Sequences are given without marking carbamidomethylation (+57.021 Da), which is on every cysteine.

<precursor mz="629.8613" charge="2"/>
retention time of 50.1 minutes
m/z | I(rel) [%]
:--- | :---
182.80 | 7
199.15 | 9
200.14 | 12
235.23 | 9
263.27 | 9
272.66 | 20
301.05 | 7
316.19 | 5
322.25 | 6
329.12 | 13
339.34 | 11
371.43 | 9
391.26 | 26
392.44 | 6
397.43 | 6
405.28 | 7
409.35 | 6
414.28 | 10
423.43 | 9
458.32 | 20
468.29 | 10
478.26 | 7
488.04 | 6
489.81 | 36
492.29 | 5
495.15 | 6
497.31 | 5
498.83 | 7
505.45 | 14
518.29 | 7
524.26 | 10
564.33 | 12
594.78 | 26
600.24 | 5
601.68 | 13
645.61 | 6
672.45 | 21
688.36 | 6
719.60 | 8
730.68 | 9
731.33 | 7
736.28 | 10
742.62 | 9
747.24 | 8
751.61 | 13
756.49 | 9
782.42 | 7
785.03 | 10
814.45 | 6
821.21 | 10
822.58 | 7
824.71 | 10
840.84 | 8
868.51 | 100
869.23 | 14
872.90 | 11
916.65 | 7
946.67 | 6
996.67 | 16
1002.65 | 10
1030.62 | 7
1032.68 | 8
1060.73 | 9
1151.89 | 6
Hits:
#1 VYQPVTISVPR | secure
Molecular formula: C58H95N15O16 | Monoisotopic mass: 1257.7081 Da | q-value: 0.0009 | Observed mass: 1257.708 Da
Assigned peaks:
ion	m/z
y8	868.51
y9-H2O(2+)	489.81
b3	391.26
y6	672.45
y4	458.32
y9	996.67
a2	235.23
b2	263.27
y3	371.43
y9(2+)	498.83
b6	688.36
b3 iso1	392.44

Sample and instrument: The sample under study is from Sus scrofa domesticus. Sample conditions: strain: Pietrain; material: epididymal spermatozoa; health: mature fertile; fraction: gel band 16; extract: SDS extraction, SDS-PAGE in-gel tryptic digest. For digestion, trypsin was used. Fragmentation by CID; spectra measured on LTQ Orbitrap Velos. Low-resolution MS/MS; allow 0.5 m/z on fragment masses.